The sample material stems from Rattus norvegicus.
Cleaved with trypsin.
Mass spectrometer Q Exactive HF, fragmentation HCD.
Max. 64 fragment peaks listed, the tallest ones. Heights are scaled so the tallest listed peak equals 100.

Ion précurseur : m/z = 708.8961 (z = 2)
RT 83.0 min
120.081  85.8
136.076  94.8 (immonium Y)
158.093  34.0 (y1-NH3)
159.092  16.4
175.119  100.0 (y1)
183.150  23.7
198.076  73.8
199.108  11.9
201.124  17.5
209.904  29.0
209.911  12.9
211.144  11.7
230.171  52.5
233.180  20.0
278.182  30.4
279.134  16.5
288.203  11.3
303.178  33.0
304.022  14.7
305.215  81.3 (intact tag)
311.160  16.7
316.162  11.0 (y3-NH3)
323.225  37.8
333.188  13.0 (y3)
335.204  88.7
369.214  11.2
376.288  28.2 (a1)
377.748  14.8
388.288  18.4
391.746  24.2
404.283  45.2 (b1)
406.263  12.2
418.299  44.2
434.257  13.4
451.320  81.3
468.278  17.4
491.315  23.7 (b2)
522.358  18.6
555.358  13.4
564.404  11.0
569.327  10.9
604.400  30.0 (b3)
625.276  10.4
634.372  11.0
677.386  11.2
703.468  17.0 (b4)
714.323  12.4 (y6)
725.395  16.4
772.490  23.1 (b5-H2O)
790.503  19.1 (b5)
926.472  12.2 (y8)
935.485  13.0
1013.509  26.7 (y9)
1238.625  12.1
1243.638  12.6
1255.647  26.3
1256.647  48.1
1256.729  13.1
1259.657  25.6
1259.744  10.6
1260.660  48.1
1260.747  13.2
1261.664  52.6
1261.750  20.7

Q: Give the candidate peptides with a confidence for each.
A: [TMTpro]-VSLVSYMTGR (99%)

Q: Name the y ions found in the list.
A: y1, y3, y6, y8 and y9.